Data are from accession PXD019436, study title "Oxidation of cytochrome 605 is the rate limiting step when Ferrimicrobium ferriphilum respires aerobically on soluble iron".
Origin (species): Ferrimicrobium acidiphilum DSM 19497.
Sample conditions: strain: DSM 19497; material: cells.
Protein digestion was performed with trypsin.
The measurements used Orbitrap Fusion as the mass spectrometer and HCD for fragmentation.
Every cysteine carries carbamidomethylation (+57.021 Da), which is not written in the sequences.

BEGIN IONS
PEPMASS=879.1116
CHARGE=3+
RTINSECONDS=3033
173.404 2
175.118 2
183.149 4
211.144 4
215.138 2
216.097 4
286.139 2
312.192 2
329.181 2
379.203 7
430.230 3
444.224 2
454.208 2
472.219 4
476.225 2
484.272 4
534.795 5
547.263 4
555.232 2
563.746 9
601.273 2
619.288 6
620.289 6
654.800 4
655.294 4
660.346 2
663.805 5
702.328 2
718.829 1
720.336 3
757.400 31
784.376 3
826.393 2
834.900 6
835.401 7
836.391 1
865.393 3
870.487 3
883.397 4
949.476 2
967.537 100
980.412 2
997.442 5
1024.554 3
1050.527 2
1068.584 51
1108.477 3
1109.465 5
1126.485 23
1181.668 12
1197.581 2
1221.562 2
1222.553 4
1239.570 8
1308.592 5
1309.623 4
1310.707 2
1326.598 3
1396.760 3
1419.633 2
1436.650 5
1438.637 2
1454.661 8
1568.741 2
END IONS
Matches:
  SPTWFTYNELSQITPLPIAWDR (0.95)
PTMs: none | Theoretical neutral mass: 2634.3118 Da | Error: +0.4 ppm | Explained intensity: 83% | Bonds covered: 18 of 21 | Taxon: Ferrimicrobium acidiphilum | Measured neutral mass: 2634.313 Da | Termini: one end was not made by the enzyme | Order not fixed by the main ion series: S1-T3, W20-D21
Peaks accounted for: y8 (967.537); y9 (1068.584); y6 (757.400); b9 (1126.485); y10 (1181.668); b10 (1239.570); b12 (1454.661); y6^2+ (379.203); b5 (619.288); y9^2+ (534.795); b8 (997.442); b12-H2O (1436.650); b11-H2O (1308.592); b9-NH3 (1109.465); SQ internal (216.097); b7 (883.397); PL-CO internal (183.149); b10-NH3 (1222.553); y8^2+ (484.272); b4 (472.219); PL internal (211.144); y4 (547.263); b9-H2O (1108.477); y12 (1396.760); b6 (720.336); b7-H2O (865.393); y7 (870.487); b11 (1326.598); SQIT internal (430.230); b10-H2O (1221.562); y1 (175.118); b3 (286.139); b4-H2O (454.208); y3 (476.225); a4 (444.224); ITP internal (312.192); b6-H2O (702.328); IT internal (215.138); y5 (660.346); LSQ internal (329.181); b8-NH3 (980.412); b5-H2O (601.273)